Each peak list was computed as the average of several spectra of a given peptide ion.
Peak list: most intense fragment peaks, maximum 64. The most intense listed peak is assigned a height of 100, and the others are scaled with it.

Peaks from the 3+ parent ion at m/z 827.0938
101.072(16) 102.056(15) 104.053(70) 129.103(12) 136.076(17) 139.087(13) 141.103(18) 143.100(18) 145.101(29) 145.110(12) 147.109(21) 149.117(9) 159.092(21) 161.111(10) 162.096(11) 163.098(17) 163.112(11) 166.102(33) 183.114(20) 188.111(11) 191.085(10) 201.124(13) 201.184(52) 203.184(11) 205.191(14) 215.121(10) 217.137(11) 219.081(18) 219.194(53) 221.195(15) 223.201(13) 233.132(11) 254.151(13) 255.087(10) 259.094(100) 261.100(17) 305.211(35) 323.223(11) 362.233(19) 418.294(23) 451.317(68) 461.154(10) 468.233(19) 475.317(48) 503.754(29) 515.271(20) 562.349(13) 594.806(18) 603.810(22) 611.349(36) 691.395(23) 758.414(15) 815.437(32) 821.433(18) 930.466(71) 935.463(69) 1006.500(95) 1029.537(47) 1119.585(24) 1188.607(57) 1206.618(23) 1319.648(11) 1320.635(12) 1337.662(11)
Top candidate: (itraq8)-GISEEDAISMIVN(deam)GFC(cam)K(itraq8)
P(correct): 0.99
Matched intensity: 60%
Cleavages seen: 15 of 16
Stretches of unproven order: E5-D6
Marked peaks: 102.056 is immonium E, 104.053 is immonium M, 183.114 is IS-H2O internal, 191.085 is SM-CO internal, 201.124 is IS internal, 219.081 is SM internal, 259.094 is EE internal, 305.211 is intact tag, 362.233 is b1, 451.317 is y1, 461.154 is SEED internal, 475.317 is b2, 515.271 is y6^2, 562.349 is b3, 611.349 is y2, 691.395 is b4, 758.414 is y3, 815.437 is y4, 930.466 is y5, 935.463 is b6, 1006.500 is b7, 1029.537 is y6, 1119.585 is b8, 1188.607 is b9-H2O, 1206.618 is b9, 1319.648 is b10-H2O, 1320.635 is b10-H2O isotope, 1337.662 is b10

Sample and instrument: In terms of species, the sample is from Escherichia coli. Which fragmentation method? HCD.